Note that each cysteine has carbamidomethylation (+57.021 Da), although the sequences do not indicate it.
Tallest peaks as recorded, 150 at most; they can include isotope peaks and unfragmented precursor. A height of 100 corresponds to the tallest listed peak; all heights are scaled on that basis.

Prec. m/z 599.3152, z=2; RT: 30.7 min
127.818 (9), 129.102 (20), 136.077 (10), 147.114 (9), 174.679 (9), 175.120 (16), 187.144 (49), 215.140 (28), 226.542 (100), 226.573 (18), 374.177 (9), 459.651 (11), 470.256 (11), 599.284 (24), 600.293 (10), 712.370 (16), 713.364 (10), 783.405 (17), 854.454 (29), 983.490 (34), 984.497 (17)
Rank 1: TLEAALESAHR (99%)
Mods: none | Elemental formula: C50H84N16O18 | Precursor error: +0.7 ppm | Bonds covered: 6 of 10 | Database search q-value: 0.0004 | Observed mass: 1196.616 Da
Fragment annotation:
175.12	y1
470.26	y4
712.37	y6
783.41	y7
854.45	y8
983.49	y9
215.14	b2
187.14	a2
984.50	y9 13C

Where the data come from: The specimen is from Fomitopsis pinicola. Enzyme used for proteolysis: trypsin. The experiment used Orbitrap Exploris 480 as its mass spectrometer.